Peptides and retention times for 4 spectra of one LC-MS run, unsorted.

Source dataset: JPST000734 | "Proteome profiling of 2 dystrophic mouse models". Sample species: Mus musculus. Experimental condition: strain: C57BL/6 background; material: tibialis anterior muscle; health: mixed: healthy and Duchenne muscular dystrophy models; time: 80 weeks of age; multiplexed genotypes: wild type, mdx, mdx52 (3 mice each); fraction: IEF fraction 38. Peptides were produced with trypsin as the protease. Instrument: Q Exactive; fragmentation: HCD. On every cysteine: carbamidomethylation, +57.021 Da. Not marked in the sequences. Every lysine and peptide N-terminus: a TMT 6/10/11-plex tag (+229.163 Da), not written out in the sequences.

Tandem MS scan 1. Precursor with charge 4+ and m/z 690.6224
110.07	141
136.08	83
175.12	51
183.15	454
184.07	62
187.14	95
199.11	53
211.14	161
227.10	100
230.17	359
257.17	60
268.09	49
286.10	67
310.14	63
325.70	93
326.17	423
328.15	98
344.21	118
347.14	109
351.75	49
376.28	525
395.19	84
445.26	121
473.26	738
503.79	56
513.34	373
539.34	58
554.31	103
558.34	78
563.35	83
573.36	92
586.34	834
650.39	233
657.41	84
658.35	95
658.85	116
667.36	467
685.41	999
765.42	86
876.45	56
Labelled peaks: 376.28 y(1); 513.34 y(2); 257.17 y(2)^2; 650.39 y(3); 325.70 y(3)^2; 765.42 y(4); 503.79 y(6)^2; 554.31 y(7)^2; 667.36 y(9)^2; 344.21 b(1); 473.26 b(2); 586.34 b(3); 685.41 b(4); 876.45 y(5)-NH3; 658.35 y(9)-H2O^2; 445.26 a(2); 558.34 a(3); 657.41 a(4); 183.15 internal-PI-CO; 199.11 internal-PE-CO; 211.14 internal-PI; 227.10 internal-PE; 310.14 internal-PET-H2O; 326.17 internal-PID; 328.15 internal-PET; 110.07 immonium H; 230.17 intact tag; 658.85 y(9)-H2O^2+i
Ranked matches: {"NEIVPIDSTLDPETLQDHHK": "high"}
RT (min): 45.5

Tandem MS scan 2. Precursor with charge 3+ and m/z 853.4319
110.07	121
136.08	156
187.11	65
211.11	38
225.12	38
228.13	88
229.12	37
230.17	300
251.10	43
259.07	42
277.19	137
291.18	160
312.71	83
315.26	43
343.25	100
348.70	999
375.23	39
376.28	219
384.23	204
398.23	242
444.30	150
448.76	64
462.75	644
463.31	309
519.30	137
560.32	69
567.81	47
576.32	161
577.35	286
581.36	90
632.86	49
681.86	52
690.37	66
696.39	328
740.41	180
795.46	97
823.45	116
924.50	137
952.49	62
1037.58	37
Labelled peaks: 376.28 y(1); 463.31 y(2); 577.35 y(3); 740.41 y(4); 343.25 b(1); 444.30 b(2); 581.36 b(3); 291.18 b(3)^2; 696.39 b(4); 348.70 b(4)^2; 795.46 b(5); 398.23 b(5)^2; 924.50 b(6); 462.75 b(6)^2; 1037.58 b(7); 519.30 b(7)^2; 576.32 b(8)^2; 632.86 b(9)^2; 690.37 b(10)^2; 560.32 y(3)-NH3; 823.45 y(5)-CH4SO; 952.49 y(6)-CH4SO; 567.81 b(8)-NH3^2; 681.86 b(10)-NH3^2; 315.26 a(1); 211.11 internal-VE-H2O; 228.13 internal-LN; 229.12 internal-VE; 110.07 immonium H; 136.08 immonium Y; 230.17 intact tag
Ranked matches: {"LTHDVELNLDYEM[Oxidation]YNSK": "high"}
RT (min): 46.6

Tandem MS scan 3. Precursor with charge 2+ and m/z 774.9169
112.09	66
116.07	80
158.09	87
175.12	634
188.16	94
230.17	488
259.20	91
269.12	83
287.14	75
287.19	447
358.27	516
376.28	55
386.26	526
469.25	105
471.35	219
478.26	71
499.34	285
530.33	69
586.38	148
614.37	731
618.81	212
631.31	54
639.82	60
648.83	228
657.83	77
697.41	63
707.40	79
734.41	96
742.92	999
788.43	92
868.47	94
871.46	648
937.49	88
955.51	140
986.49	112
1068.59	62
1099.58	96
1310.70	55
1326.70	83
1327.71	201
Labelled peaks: 175.12 y(1); 530.33 y(4); 788.43 y(7); 287.19 b(1); 386.26 b(2); 499.34 b(3); 614.37 b(4); 158.09 y(1)-NH3; 287.14 y(2)-NH3; 871.46 y(8)-CH4SO; 986.49 y(9)-CH4SO; 1099.58 y(10)-CH4SO; 697.41 b(5)-CH4SO; 868.47 b(7)-CH4SO; 955.51 b(8)-CH4SO; 1068.59 b(9)-CH4SO; 259.20 a(1); 358.27 a(2); 471.35 a(3); 586.38 a(4); 742.92 parent-CH4SO^2; 112.09 immonium R-NH3; 230.17 intact tag
Ranked matches: {"GVIDM[Oxidation]GNSLIER": "high"}
RT (min): 40.0

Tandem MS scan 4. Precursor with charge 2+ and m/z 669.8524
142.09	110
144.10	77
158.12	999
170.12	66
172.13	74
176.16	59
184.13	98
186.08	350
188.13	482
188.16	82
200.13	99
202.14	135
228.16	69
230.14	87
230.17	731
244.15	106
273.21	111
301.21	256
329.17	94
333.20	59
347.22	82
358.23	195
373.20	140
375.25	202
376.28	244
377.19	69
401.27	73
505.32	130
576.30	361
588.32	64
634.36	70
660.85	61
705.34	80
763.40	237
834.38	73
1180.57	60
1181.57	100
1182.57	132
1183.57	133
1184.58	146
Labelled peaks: 376.28 y(1); 505.32 y(2); 634.36 y(3); 763.40 y(4); 576.30 b(3); 705.34 b(4); 834.38 b(5); 373.20 y(4)-H2O^2; 660.85 parent-H2O^2; 230.17 intact tag
Ranked matches: {"SQMEEEK": "fairly high"}
RT (min): 20.0